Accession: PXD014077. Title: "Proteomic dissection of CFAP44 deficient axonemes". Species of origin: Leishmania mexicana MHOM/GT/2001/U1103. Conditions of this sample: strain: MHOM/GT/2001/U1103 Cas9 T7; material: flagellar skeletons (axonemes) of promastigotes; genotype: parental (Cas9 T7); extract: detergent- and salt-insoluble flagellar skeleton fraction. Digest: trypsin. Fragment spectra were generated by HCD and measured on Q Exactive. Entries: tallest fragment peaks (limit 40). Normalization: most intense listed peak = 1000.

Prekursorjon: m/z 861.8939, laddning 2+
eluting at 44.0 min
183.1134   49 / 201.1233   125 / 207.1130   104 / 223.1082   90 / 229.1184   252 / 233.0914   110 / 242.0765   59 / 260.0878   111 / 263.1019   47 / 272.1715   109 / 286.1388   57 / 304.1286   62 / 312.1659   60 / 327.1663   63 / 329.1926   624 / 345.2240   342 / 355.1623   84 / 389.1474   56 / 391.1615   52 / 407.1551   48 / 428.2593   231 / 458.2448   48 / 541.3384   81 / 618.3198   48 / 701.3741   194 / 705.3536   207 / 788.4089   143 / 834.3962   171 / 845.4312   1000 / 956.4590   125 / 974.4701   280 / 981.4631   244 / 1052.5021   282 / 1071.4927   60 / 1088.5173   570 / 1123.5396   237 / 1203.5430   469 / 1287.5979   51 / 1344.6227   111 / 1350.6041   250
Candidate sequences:
#1 LDGSFDNEGSC[+57.0215]LVGPR (99%)
PTMs: carbamidomethylation on C11; Elemental formula: C71H111N21O27S; Theoretical neutral mass: 1721.7679 Da; Precursor mass error: +3.1 ppm; Explained intensity: 68%; Bond coverage: 13 of 15; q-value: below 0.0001
Labelled peaks: 272.1715 is y2, 329.1926 is y3, 428.2593 is y4, 541.3384 is y5, 701.3741 is y6, 788.4089 is y7, 845.4312 is y8, 974.4701 is y9, 1088.5173 is y10, 1203.5430 is y11, 1350.6041 is y12, 229.1184 is b2, 286.1388 is b3, 312.1659 is y3-NH3, 956.4590 is y9-H2O, 1071.4927 is y10-NH3, 355.1623 is b4-H2O, 201.1233 is a2, 242.0765 is internal DGS-H2O, 260.0878 is internal DGS, 263.1019 is internal FD, 407.1551 is internal DGSF
Likely co-fragmented peptide: YSAGGYAAFESTGDAVR, 2+, precursor 861.39. Ions: 345.2240 is y3, 618.3198 is y6, 705.3536 is y7, 834.3962 is y8, 981.4631 is y9, 1052.5021 is y10, 1123.5396 is y11